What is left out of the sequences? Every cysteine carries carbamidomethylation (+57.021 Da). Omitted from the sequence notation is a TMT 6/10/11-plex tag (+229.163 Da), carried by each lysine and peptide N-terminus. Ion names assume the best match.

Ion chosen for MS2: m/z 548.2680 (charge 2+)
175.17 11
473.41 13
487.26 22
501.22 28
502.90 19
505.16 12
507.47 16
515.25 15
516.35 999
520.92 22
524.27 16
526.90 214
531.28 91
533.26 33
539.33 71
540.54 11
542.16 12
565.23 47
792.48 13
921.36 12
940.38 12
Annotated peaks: 175.17: y1, 531.28: b3, 539.33: precursor-H2O 2+, 565.23: y4, 921.36: b6
Sequences that fit:
1. SVDNM(+15.99)ER [strong, 90%]
Calculated mass: 1094.5229 Da | Cleavages seen: 2 of 6 | Protein match: Ubiquitinconjugating enzyme subfamily protein (PAPYR_6789, A0ABQ8UK41) | Position in protein: 1440-1446 | Order not shown by the fragments: S1-D3, N4-E6

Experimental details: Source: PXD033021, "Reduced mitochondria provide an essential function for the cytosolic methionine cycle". Material from Paratrimastix pyriformis was analysed. Enzyme: trypsin. Spectra were acquired by CID fragmentation; the instrument was Orbitrap Fusion. The fragment scans are low resolution (about ±0.5 m/z).